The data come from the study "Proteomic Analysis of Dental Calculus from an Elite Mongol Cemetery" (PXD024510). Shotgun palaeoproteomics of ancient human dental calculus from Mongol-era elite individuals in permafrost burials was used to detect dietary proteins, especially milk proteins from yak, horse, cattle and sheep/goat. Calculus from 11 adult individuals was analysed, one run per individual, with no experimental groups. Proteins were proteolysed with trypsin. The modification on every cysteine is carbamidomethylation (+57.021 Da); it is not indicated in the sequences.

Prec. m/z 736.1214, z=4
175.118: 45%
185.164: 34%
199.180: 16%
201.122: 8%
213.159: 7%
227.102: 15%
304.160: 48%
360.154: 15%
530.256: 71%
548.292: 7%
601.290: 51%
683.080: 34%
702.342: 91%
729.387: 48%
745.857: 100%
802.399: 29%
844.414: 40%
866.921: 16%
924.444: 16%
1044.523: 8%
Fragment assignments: [(745.857, "y13++"), (702.342, "y12++"), (530.256, "y4"), (601.290, "y5"), (304.160, "y2"), (729.387, "y6"), (175.118, "y1"), (844.414, "y7"), (185.164, "a2"), (683.080, "y23++++"), (802.399, "y14++"), (866.921, "y15++"), (227.102, "internal PE"), (360.154, "internal PFD"), (1044.523, "y9"), (201.122, "internal LS"), (213.159, "b2"), (548.292, "b9++")]
Interpretation: VLHDKYPELNELSPFDSIDKAPEER
How sure: very high
Not ruled out: none close
Calculated monoisotopic mass: 2940.4505 Da
Matched intensity: 96%
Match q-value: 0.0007
Order not shown by the fragments: V1-L2, H3-L9, P14-D16, S17-I18, P22-E23